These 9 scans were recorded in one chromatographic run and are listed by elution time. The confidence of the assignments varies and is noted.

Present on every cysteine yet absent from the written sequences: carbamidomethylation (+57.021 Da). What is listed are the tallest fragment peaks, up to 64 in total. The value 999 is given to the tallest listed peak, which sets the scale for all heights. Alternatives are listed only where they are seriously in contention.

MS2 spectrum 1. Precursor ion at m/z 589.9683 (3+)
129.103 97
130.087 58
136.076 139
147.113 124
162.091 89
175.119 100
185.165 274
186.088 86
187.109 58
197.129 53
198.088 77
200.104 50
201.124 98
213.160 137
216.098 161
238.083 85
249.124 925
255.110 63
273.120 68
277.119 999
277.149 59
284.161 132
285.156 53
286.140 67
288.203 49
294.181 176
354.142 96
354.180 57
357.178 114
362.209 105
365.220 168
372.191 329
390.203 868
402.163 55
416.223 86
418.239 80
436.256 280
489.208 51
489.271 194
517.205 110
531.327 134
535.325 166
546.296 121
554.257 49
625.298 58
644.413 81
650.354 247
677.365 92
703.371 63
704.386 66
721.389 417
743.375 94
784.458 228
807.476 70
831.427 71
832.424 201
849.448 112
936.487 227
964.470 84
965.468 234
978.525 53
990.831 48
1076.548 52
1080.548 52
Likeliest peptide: [Delta:H(2)C(2)]-SYIVGQSASQADVAAFK
Chance of being right: 0.85
Lower-ranked matches: none of these (confidence 0.15)
What each peak is: 129.103 is y1-H2O | 130.087 is y1-NH3 | 136.076 is Y immonium | 147.113 is y1 | 185.165 is internal IV-CO | 186.088 is internal GQ | 198.088 is internal QS-H2O | 200.104 is internal QA | 213.160 is internal IV | 216.098 is internal QS | 249.124 is a2 | 255.110 is internal GQS-H2O | 273.120 is internal GQS | 277.119 is b2 | 285.156 is internal VGQ | 286.140 is internal ADV | 294.181 is y2 | 357.178 is internal ADVA | 362.209 is a3 | 365.220 is y3 | 372.191 is b3-H2O | 390.203 is b3 | 402.163 is internal SQAD | 416.223 is y8-H2O^2 | 436.256 is y4 | 489.271 is b4 | 535.325 is y5 | 546.296 is b5 | 650.354 is y6 | 721.389 is y7 | 743.375 is b7-H2O | 832.424 is b8 | 849.448 is y8 | 936.487 is y9 | 1076.548 is y11-H2O

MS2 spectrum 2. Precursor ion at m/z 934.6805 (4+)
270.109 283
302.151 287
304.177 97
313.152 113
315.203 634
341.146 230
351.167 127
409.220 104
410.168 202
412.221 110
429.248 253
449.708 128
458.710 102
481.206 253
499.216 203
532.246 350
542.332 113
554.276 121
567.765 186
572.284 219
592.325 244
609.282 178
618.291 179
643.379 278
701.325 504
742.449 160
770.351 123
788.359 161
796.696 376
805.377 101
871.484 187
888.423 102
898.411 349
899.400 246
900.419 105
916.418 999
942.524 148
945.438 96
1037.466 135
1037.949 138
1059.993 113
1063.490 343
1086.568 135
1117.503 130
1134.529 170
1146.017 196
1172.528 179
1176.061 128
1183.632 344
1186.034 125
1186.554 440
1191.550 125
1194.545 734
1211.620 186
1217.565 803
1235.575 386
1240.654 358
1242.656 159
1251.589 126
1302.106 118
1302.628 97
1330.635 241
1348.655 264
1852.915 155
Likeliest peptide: none found

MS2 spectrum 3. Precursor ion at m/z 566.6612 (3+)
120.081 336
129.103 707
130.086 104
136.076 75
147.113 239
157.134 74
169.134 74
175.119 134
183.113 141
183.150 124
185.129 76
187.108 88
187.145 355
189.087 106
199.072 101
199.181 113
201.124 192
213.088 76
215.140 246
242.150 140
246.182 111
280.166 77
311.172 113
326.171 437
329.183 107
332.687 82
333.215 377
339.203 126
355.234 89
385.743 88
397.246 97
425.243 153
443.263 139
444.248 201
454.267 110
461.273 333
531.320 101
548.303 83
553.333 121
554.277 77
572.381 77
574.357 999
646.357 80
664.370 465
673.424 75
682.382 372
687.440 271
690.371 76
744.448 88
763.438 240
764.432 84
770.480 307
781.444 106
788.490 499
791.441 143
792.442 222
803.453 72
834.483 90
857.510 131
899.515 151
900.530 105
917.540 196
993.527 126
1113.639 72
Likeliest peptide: S[Formyl]IKPLDVETIIQSVK
Chance of being right: 0.70
Lower-ranked matches: [Formyl]-SIKPLDVETIIQSVK (confidence 0.10); SIK[Formyl]PLDVETIIQSVK (confidence 0.05); none of these (confidence 0.15)
Localization is not certain.
What each peak is under the best match: 129.103 is y1-H2O | 130.086 is y1-NH3 | 147.113 is y1 | 187.108 is internal SV | 187.145 is internal TI-CO | 201.124 is a2 | 215.140 is internal TI | 242.150 is internal IQ | 246.182 is y2 | 311.172 is internal IQS-H2O | 326.171 is internal PLD | 329.183 is internal IQS | 332.687 is b6-H2O^2 | 333.215 is y3 | 339.203 is b3-H2O | 355.234 is internal IIQ | 385.743 is y7-H2O^2 | 425.243 is internal PLDV | 443.263 is y4-H2O | 444.248 is y4-NH3 | 454.267 is b4 | 461.273 is y4 | 574.357 is y5 | 664.370 is b6-H2O | 682.382 is b6 | 687.440 is y6 | 763.438 is b7-H2O | 770.480 is y7-H2O | 781.444 is b7 | 788.490 is y7 | 899.515 is y8-H2O | 917.540 is y8 | 993.527 is b9-H2O

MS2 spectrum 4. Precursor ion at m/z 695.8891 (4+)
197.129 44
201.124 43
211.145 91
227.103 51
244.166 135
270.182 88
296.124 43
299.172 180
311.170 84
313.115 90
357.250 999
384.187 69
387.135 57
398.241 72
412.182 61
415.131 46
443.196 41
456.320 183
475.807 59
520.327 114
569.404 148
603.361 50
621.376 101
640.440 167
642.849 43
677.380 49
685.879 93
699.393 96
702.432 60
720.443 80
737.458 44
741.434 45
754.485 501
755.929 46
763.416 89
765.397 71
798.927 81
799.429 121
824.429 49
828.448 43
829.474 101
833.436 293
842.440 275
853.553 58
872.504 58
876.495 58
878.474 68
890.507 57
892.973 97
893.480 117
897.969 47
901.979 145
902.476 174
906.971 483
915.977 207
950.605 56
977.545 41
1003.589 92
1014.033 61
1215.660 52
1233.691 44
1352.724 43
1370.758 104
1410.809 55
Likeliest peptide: VGLLHTVSTLPS[Formyl]HPESFPVNALVPIK
Chance of being right: 0.85
Lower-ranked matches: none of these (confidence 0.15)
What each peak is: 197.129 is internal PV | 201.124 is internal TV | 211.145 is internal LP | 227.103 is internal PE | 270.182 is b3 | 299.172 is internal NAL | 311.170 is internal PVN | 357.250 is y3 | 398.241 is internal VNAL | 456.320 is y4 | 475.807 is y9^2 | 520.327 is b5 | 569.404 is y5 | 603.361 is b6-H2O | 621.376 is b6 | 640.440 is y6 | 685.879 is b13^2 | 702.432 is b7-H2O | 720.443 is b7 | 737.458 is y7-NH3 | 754.485 is y7 | 798.927 is b15^2 | 799.429 is b15^2 iso1 | 833.436 is b16-H2O^2 | 842.440 is b16^2 | 853.553 is y8 | 890.507 is b9-H2O | 906.971 is b17-H2O^2 | 915.977 is b17^2 | 950.605 is y9 | 1003.589 is b10-H2O | 1014.033 is b19^2 | 1233.691 is b12 | 1352.724 is b13-H2O | 1370.758 is b13 | 1410.809 is y13

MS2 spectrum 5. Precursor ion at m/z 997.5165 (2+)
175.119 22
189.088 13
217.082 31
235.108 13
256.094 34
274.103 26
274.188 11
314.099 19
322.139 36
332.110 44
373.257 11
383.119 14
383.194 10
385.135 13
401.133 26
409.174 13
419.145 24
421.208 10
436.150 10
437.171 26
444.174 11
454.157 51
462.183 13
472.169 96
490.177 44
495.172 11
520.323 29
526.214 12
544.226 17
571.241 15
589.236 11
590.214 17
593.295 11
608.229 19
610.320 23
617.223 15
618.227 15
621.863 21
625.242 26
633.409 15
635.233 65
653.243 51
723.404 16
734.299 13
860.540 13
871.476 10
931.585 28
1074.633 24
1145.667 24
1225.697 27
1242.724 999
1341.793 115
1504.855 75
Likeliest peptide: SEDSAYVPAE[Methyl]ANLIFVVR
Chance of being right: 0.90
What each peak is: 175.119 is y1 | 189.088 is a2 | 217.082 is b2 | 235.108 is internal AY | 256.094 is internal DSA-H2O | 274.103 is internal DSA | 274.188 is y2 | 314.099 is b3-H2O | 322.139 is internal SAY | 332.110 is b3 | 373.257 is y3 | 383.194 is internal PAE[Methyl]A | 401.133 is b4-H2O | 419.145 is b4 | 421.208 is internal SAYV | 437.171 is internal DSAY | 462.183 is a5 | 472.169 is b5-H2O | 490.177 is b5 | 520.323 is y4 | 610.320 is internal PAE[Methyl]ANL | 621.863 is y11^2 | 633.409 is y5 | 635.233 is b6-H2O | 653.243 is b6 | 734.299 is b7-H2O | 860.540 is y7 | 1074.633 is y9 | 1145.667 is y10 | 1225.697 is y11-NH3 | 1242.724 is y11 | 1341.793 is y12 | 1504.855 is y13

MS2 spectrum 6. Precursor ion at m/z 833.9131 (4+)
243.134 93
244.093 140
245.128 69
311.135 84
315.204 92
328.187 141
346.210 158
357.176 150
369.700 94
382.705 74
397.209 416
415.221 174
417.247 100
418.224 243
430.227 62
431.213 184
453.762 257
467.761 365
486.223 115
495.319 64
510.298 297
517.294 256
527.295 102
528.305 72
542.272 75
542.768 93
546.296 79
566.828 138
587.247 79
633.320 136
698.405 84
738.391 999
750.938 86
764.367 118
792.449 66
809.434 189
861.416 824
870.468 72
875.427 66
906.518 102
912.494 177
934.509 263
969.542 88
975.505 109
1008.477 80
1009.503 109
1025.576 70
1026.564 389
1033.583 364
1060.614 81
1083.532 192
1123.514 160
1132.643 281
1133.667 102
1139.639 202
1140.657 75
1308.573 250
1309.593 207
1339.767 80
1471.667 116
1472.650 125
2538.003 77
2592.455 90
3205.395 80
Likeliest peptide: AAIRDPNPVVVLENELMYGQS[Formyl]FPMSEAAQK
Chance of being right: 0.90
What each peak is: 243.134 is internal LE | 244.093 is internal EN | 245.128 is internal FP | 346.210 is y3 | 357.176 is internal LEN | 369.700 is b7^2 | 417.247 is y4 | 418.224 is b8^2 | 431.213 is y8^2 | 467.761 is b9^2 | 486.223 is internal LENE | 517.294 is b10^2 | 527.295 is b5 | 546.296 is y5 | 566.828 is b11^2 | 587.247 is internal PMSEAA | 633.320 is y6 | 738.391 is b7 | 764.367 is y7 | 809.434 is b15^2 | 861.416 is y8 | 906.518 is a9 | 934.509 is b9 | 1008.477 is y9 | 1033.583 is b10 | 1123.514 is y10 | 1132.643 is b11 | 1471.667 is y13

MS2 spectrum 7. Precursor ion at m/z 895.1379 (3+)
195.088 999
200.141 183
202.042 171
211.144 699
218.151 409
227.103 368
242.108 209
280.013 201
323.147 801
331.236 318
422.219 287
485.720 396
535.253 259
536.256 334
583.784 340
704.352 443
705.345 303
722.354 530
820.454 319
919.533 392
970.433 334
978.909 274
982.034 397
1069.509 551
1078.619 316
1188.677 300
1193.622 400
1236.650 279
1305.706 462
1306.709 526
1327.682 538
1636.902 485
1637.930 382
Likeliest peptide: GHQVNSVPEVPLVIDSAVFEAAAIAK plus a sodium ion in place of a proton (+21.982 Da), site not determined
Chance of being right: 0.90
What each peak is: 195.088 is b2 | 200.141 is y2-H2O | 211.144 is internal PL | 218.151 is y2 | 323.147 is b3 | 331.236 is y3 | 422.219 is b4 | 485.720 is b9^2 | 535.253 is b10^2 | 536.256 is b5 | 583.784 is b11^2 | 704.352 is b7-H2O | 705.345 is b7-NH3 | 722.354 is b7 | 820.454 is y8 | 919.533 is y9 | 970.433 is b9 | 1069.509 is b10 | 1236.650 is y24-NH3^2 | 1305.706 is y13 | 1306.709 is y13 iso1

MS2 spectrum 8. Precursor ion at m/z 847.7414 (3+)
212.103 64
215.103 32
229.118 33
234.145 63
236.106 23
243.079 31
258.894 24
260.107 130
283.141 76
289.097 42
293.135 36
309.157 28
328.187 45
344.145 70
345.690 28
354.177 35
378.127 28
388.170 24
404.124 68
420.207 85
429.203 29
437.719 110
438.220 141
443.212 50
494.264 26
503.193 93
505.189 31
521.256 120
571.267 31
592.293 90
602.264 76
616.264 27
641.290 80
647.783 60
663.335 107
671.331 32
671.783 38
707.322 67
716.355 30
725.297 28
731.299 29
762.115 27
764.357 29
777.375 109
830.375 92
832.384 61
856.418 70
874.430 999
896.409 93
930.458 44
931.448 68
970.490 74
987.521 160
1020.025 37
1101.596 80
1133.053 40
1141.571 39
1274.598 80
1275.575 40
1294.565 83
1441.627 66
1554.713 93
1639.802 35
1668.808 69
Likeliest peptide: VCQDVLDVLDDFLIPNAATGESK and a sodium ion in place of a proton (+21.982 Da), position not fixed by the fragments
Chance of being right: 0.90
What each peak is: 212.103 is internal PN | 215.103 is internal DV | 229.118 is internal LD | 234.145 is y2 | 260.107 is b2 | 283.141 is internal PNA | 289.097 is internal CQ | 328.187 is internal DVL | 354.177 is internal PNAA | 388.170 is b3 | 404.124 is internal CQD | 420.207 is y4 | 429.203 is y9-NH3^2 | 437.719 is y9^2 | 443.212 is internal DVLD | 494.264 is y10^2 | 503.193 is b4 | 521.256 is y5 | 592.293 is y6 | 602.264 is b5 | 663.335 is y7 | 777.375 is y8 | 830.375 is b7 | 856.418 is y16^2 | 874.430 is y9 | 970.490 is y18^2 | 987.521 is y10 | 1020.025 is y19^2 | 1133.053 is y21-NH3^2 | 1141.571 is y21^2 | 1294.565 is b11 | 1441.627 is b12 | 1554.713 is b13

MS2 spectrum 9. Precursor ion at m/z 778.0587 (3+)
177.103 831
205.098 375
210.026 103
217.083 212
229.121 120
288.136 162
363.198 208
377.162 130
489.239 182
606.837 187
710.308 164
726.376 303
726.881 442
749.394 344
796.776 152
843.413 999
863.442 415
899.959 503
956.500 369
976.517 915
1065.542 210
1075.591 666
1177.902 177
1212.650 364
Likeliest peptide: GFTDLLS[Formyl]ETGAHVLNSWLSTR
Chance of being right: 0.65
Lower-ranked matches: GFTDLLSET[Formyl]GAHVLNSWLSTR (confidence 0.20); none of these (confidence 0.15)
Localization is not certain.
What each peak is under the best match: 177.103 is a2 | 205.098 is b2 | 217.083 is internal TD | 229.121 is internal DL | 288.136 is b3-H2O | 363.198 is y3 | 749.394 is y6 | 843.413 is y15^2 | 863.442 is y7 | 899.959 is y16^2 | 956.500 is y17^2 | 976.517 is y8 | 1075.591 is y9 | 1212.650 is y10

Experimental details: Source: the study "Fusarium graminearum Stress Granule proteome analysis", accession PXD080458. The sample derives from Fusarium graminearum. The sample: extract: stress granule-enriched fraction. Digested with trypsin. Data acquired on Q Exactive.